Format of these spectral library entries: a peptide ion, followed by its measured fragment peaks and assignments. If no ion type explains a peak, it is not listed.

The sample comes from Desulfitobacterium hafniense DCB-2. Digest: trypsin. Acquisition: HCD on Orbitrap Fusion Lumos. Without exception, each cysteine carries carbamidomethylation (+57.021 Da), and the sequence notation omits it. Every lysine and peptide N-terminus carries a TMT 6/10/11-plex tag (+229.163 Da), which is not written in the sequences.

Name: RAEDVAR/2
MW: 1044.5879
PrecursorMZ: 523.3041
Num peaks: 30
112.088 5 imm. R-NH3
158.093 11 y1-NH3
175.120 62 y1
229.131 10 y2-NH3
230.172 8 tag ion
246.157 5 y2
316.116 4 int AED
328.200 3 y3-NH3
345.226 74 y3
351.195 36 b4++
386.274 9 b1
400.730 5 b5++
436.248 5 b6++
440.285 3 b2-NH3
443.227 3 y4-NH3
460.254 10 y4
514.299 7 precursor-H2O++
514.791 100 precursor-NH3++
558.359 4 a3
569.328 7 b3-NH3
586.355 10 b3
589.297 3 y5
660.334 21 y6
684.355 47 b4-NH3
701.382 69 b4
783.424 11 b5-NH3
800.451 11 b5
843.493 14 a6
854.461 6 b6-NH3
871.489 11 b6
Certainty: 0.99

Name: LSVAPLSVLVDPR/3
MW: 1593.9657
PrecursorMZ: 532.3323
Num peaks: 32
158.093 2 y1-NH3
159.114 3 int SV-CO
171.114 3 int VA
175.120 17 y1
183.150 6 int PL-CO
185.166 3 int VL-CO
187.109 2 int SV
211.145 2 int PL
213.161 2 int VL
230.171 3 tag ion
254.163 2 y2-H2O
255.146 7 y2-NH3
272.173 100 y2
280.167 12 int PLS-H2O
298.178 3 int PLS
315.261 1 a1
343.256 4 b1
430.289 10 b2
486.270 2 y4
501.363 5 a3
511.347 3 b3-H2O
529.358 22 b3
572.400 3 a4
599.354 5 y5
600.395 62 b4
697.449 1 b5
698.423 2 y6
782.536 1 a6
785.455 6 y7
810.533 5 b6
879.555 9 b7-H2O
897.565 5 b7
Certainty: 0.99

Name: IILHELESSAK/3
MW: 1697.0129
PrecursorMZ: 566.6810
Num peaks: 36
102.056 3 imm. E
110.072 52 imm. H
215.141 7 int EL-CO
225.125 1 int EL-H2O
230.172 17 tag ion
239.116 2 int HE-CO
243.136 3 int EL
249.100 2 int HE-H2O
251.152 1 int LH
267.111 4 int HE
315.262 5 a1
343.257 15 b1
353.747 44 b4++
362.185 2 int LHE-H2O
376.279 17 y1
380.196 2 int LHE
418.269 43 b5++
428.347 3 a2
447.317 16 y2
456.342 38 b2
474.812 6 b6++
534.350 18 y3
539.334 4 b7++
541.433 5 a3
569.427 100 b3
603.371 2 y4-H2O
621.383 38 y4
678.493 4 a4
706.488 9 b4
732.416 7 y5-H2O
750.426 23 y5
835.531 4 b5
845.501 1 y6-H2O
863.511 14 y6
974.544 2 y7-H2O
992.555 4 y7
Certainty: 0.99

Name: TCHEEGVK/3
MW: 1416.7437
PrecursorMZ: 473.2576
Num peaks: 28
102.056 11 imm. E
110.072 86 imm. H
133.044 3 imm. C(cam)
230.172 42 tag ion
267.111 4 int HE
303.226 6 a1
314.660 72 b3++
316.117 3 int EEG
331.221 28 b1
376.280 97 y1
379.182 53 b4++
434.699 3 b5-H2O++
443.705 15 b5++
463.210 4 b6-H2O++
463.258 31 a2
467.257 5 precursor-H2O+++
467.591 8 precursor-H2O+++ 13C
475.349 19 y2
491.254 100 b2
532.371 74 y3
600.319 24 a3
628.314 34 b3
643.404 15 y4-H2O
661.415 41 y4
757.358 4 b4
772.448 7 y5-H2O
790.459 14 y5
943.423 3 b6
Certainty: 0.99

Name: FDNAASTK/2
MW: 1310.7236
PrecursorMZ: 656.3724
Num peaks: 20
120.081 6 imm. F
230.171 100 tag ion
349.246 11 a1
376.278 42 y1
377.241 11 b1
477.327 11 y2
492.269 42 b2
564.358 18 y3
578.319 7 a3
606.312 22 b3
635.396 14 y4
647.860 10 precursor-NH3++
649.356 15 a4
677.350 18 b4
706.434 10 y5
720.392 6 a5
748.387 22 b5
820.478 20 y6
835.419 15 b6
935.504 15 y7
Certainty: 0.99

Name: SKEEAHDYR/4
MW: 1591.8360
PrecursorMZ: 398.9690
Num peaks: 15
102.055 10 imm. E
110.072 100 imm. H
136.076 18 imm. Y
158.093 12 y1-NH3
175.120 29 y1
230.171 23 tag ion
295.639 7 y4++
317.204 5 b1
321.157 6 y2-NH3
337.736 5 b2++
338.184 65 y2
402.258 6 b3++
453.212 16 y3
466.779 9 b4++
590.271 3 y4
Certainty: 0.99